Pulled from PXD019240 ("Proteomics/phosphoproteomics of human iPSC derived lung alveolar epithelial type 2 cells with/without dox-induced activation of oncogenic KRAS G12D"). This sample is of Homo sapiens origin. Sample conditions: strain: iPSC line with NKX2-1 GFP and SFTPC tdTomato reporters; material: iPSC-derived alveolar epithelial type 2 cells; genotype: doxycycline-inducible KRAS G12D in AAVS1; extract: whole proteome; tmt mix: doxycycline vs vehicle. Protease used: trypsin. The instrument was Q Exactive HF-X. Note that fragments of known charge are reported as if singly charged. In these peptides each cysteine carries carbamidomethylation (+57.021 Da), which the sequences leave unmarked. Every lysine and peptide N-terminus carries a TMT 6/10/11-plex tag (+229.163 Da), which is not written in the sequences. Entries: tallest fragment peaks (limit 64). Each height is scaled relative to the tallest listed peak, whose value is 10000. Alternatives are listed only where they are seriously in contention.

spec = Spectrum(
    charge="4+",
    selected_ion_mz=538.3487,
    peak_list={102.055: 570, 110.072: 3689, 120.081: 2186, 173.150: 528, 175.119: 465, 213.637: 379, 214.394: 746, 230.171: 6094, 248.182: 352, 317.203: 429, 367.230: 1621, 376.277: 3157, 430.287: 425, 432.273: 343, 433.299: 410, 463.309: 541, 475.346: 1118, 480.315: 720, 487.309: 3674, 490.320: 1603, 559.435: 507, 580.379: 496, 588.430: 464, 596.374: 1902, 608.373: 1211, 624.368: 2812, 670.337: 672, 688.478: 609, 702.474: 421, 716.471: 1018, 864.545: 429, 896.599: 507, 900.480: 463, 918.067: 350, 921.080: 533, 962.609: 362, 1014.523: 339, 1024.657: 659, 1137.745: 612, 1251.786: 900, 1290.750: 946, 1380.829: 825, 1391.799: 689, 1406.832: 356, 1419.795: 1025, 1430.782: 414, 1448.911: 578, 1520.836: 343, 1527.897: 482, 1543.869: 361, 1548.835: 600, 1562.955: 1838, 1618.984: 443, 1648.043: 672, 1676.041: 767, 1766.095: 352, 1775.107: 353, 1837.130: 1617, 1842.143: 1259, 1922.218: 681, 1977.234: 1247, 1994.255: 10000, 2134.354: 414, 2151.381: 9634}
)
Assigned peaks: y1 +K (376.277), y2 +V (475.346), y3 +L (588.430), y4 +N (702.474), b2 +KE (716.471), b3^2 +F (432.273), b4 +V (962.609), b6 +KE (1448.911), b7 +N (1562.955), b8 +L (1676.041), b9 +V (1775.107), a1 (559.435), a2 (688.478), a8 (1648.043), Imm-E (102.055), Imm-F (120.081), intact tag (230.171)
Leading candidate: KEFVKENLVK (prob. 99%)
Modifications: only the fixed ones
Elemental formula: C89[13C]16H176N18[15N]4O24
Calculated monoisotopic mass: 2149.3646 Da
Error: +0.5 ppm
Explained intensity: 26%
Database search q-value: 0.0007
From protein: TOM1-like protein 1 (TOM1L1, O75674)
Location: 94-103
Order not fixed by the main ion series: K1-E2, K5-E6